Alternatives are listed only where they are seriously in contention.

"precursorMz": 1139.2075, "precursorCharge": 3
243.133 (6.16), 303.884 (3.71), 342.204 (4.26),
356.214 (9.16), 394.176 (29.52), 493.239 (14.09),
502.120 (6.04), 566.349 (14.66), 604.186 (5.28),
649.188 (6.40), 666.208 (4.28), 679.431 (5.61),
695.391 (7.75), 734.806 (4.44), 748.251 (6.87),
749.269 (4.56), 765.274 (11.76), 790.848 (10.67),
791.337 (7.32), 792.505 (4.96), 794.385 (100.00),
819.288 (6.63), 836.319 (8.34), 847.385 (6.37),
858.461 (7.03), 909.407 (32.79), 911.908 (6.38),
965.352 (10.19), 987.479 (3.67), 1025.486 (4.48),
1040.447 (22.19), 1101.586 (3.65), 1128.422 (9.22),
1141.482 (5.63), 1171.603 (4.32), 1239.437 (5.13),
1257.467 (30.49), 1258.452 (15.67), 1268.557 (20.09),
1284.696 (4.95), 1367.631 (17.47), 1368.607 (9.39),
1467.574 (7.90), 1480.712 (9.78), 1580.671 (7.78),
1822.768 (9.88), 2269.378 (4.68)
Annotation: 794.385 is y7; 909.407 is y8; 1257.467 is b10; 394.176 is y3; 1040.447 is y9; 1268.557 is y11; 1367.631 is y12; 566.349 is int(PLLLE); 493.239 is y4; 765.274 is b6; 965.352 is b8; 1480.712 is y13; 1128.422 is b9; 356.214 is int(LLE); 836.319 is b7; 1467.574 is b12; 1580.671 is b13; 748.251 is b6-NH3; 819.288 is b7-NH3; 649.188 is b5-NH3; 243.133 is int(LE); 502.120 is b4-NH3; 679.431 is int(PLLLEI); 1239.437 is b10-H2O; 666.208 is b5
Putative peptide: QC(cam)DDFVAEYEPLLLEILVEVMDPGFVC(cam)SK (99%)
Modifications: carbamidomethylation on C2 and carbamidomethylation on C27; Molecular formula: C153H235N33O49S3; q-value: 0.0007; Source protein: Prosaposin (Psap, Q61207); Residues: 483-511; Neutral mass: 3414.601 Da

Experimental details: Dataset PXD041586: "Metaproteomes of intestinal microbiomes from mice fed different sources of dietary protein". Recorded for this sample: strain: C57BL/6J; material: feces; treatment: 20% casein protein diet. Digestion was done with trypsin. Precursors were fragmented using HCD; instrument: Q Exactive HF.